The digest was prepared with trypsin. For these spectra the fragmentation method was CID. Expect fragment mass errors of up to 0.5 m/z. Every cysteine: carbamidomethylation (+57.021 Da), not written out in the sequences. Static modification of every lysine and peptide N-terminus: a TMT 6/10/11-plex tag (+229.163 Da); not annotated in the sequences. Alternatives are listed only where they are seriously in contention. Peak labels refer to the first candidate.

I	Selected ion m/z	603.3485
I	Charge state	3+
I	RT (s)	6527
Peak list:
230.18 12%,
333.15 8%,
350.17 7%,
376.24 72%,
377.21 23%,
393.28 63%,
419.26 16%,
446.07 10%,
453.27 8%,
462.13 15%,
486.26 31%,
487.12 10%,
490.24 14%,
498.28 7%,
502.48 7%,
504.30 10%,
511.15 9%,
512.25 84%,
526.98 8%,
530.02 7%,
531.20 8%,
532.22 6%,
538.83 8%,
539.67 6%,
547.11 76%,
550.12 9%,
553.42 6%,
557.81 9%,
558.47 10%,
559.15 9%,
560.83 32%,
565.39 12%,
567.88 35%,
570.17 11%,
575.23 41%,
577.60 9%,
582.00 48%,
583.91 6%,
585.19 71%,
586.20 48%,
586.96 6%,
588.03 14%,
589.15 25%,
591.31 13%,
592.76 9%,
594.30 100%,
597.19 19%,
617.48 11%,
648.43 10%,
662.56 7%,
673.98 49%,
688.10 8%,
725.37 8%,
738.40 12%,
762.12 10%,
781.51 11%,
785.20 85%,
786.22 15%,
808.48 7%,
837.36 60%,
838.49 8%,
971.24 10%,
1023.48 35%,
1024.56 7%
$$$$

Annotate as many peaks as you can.
333.15: y3 | 393.28: y7++ | 419.26: b5++ | 462.13: y4 | 486.26: y8++ | 512.25: b6++ | 560.83: b7++ | 567.88: y9++ | 575.23: y5 | 597.19: precursor-H2O+++ | 617.48: b8++ | 673.98: b9++ | 738.40: b10++ | 785.20: y7 | 786.22: y7 iso1 | 808.48: b12-H2O++ | 837.36: b5 | 838.49: b5 iso1 | 1023.48: b6 | 1024.56: b6 iso1

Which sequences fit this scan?
IAFLYWPLLESAR (0.99)